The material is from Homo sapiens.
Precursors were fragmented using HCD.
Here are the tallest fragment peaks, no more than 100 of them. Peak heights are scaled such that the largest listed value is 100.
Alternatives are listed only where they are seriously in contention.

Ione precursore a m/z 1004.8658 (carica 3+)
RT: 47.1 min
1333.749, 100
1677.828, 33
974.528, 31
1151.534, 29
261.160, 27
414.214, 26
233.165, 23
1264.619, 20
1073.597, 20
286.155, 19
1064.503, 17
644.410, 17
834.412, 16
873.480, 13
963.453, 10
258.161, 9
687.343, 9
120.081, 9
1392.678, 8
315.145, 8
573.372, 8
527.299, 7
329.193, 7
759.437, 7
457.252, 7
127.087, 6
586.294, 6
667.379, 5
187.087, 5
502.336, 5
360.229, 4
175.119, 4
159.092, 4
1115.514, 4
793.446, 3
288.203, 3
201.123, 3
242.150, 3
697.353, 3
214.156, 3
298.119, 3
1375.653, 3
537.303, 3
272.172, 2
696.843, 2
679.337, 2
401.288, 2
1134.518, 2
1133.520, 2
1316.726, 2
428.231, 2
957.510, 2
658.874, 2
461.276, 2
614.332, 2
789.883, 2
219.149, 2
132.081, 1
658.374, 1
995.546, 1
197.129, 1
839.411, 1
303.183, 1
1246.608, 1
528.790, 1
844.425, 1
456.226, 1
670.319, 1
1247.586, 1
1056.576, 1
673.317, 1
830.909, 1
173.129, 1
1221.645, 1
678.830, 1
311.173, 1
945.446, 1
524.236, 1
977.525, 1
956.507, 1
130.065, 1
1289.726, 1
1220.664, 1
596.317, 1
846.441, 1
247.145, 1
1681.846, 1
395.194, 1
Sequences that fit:
#1 GPNGMNKM(+15.99)VINHLEKLFVTNDAATILR (65%)
#2 GPNGM(+15.99)NKMVINHLEKLFVTNDAATILR (35%)
Source protein: T-complex protein 1 subunit theta (CCT8, P50990)
Residues: 48-74
Annotation under the best match: {"immonium F": 120.081, "a2": 127.087, "internal VT-CO": 173.129, "y1": 175.119, "internal VT": 201.123, "internal FV-CO": 219.149, "internal LF-CO": 233.165, "internal FV": 247.145, "internal LF": 261.160, "y2": 288.203, "internal LFV": 360.229, "y3": 401.288, "internal LFVT": 461.276, "y4": 502.336, "y10-NH3++": 528.790, "y10++": 537.303, "y5": 573.372, "y6": 644.410, "y12-H2O++": 658.374, "y12-H2O++ isotope": 658.874, "y12++": 667.379, "y7": 759.437, "y8": 873.480, "y9-NH3": 957.510, "y9": 974.528, "y10-NH3": 1056.576, "y10": 1073.597, "y11": 1220.664, "y12-NH3": 1316.726, "y12": 1333.749}